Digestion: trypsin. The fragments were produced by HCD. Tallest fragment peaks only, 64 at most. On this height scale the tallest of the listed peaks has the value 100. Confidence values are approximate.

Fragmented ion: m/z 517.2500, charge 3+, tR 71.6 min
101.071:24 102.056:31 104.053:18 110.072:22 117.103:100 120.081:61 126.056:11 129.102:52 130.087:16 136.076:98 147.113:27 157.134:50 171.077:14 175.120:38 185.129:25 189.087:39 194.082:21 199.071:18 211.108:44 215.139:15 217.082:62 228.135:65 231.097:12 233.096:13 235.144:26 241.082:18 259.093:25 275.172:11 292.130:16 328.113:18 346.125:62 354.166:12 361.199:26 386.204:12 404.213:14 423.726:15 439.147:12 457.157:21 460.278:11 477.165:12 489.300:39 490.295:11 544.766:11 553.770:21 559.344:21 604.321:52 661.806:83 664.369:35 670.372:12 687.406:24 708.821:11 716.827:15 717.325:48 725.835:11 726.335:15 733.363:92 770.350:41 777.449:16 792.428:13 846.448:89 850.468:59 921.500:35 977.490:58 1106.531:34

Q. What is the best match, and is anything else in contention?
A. VQSEEMLEDKWR
Probability correct: 99%

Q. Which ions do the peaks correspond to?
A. y1+ = 175.120 | y2+ = 361.199 | y4+ = 604.321 | y5+ = 733.363 | y6+ = 846.448 | y6++ = 423.726 | y7+ = 977.490 | y8+ = 1106.531 | y8++ = 553.770 | y10++ = 661.806 | y11++ = 725.835 | b2+ = 228.135 | y8-H2O++ = 544.766 | y11-H2O++ = 716.827 | y11-NH3++ = 717.325 | b2-NH3+ = 211.108 | internal SEE-H2O = 328.113 | internal SEE = 346.125 | internal SEEM = 477.165 | immonium Q = 101.071 | immonium E = 102.056 | immonium M = 104.053 | y11++ isotope = 726.335

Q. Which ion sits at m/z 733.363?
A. m/z 733.363 is y5+: the last 5 residues (EDKWR), charge 1+.

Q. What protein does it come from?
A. Probable ATP-dependent RNA helicase DHX37 (DHX37, Q8IY37), residues 941 to 952.

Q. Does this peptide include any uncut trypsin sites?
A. The count is 1, after K10.

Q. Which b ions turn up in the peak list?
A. b2.